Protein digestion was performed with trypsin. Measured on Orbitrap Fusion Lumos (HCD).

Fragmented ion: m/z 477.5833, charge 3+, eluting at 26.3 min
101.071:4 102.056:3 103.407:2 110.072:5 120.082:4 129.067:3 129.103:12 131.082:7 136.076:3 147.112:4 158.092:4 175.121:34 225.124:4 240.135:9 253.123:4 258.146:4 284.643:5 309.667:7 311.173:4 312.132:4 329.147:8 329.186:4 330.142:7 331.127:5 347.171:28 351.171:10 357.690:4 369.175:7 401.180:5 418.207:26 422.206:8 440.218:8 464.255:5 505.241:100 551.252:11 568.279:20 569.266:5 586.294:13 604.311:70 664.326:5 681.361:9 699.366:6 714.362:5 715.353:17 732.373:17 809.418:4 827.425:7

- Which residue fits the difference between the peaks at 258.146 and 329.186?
  The residue matching the gap of 71.040 is alanine (A), residue mass 71.037.

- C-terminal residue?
  That is arginine (R).

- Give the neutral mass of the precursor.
  In daltons, 1429.728, from (m/z − 1.00728) × 3.

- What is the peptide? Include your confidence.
  1. EKAEQLQVSAGDR (very high, 99%)

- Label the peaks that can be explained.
  175.12 -> y(1), 347.17 -> y(3), 418.21 -> y(4), 505.24 -> y(5), 253.12 -> y(5)++, 604.31 -> y(6), 732.37 -> y(7), 258.15 -> b(2), 329.19 -> b(3), 586.29 -> b(5), 699.37 -> b(6), 827.43 -> b(7), 158.09 -> y(1)-NH3, 330.14 -> y(3)-NH3, 401.18 -> y(4)-NH3, 714.36 -> y(7)-H2O, 715.35 -> y(7)-NH3, 357.69 -> y(7)-H2O++, 240.14 -> b(2)-H2O, 311.17 -> b(3)-H2O, 440.22 -> b(4)-H2O, 568.28 -> b(5)-H2O, 569.27 -> b(5)-NH3, 284.64 -> b(5)-H2O++, 681.36 -> b(6)-H2O, 809.42 -> b(7)-H2O, 102.06 -> a(1), 129.07 -> int AG, 329.15 -> int AEQ, 331.13 -> int SAGD, 101.07 -> imm(Q)

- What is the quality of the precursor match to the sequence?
  Computed m/z 477.5793, giving +8.3 ppm error.

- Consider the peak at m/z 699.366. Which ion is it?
  Peak at m/z 699.366, assigned b(6): the first 6 residues (EKAEQL), charge 1+.

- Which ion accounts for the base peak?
  The peak at m/z 505.241 is the ion y(5), which here means the last 5 residues (SAGDR), charge 1+.

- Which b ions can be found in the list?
  b2, b3, b5, b6 and b7.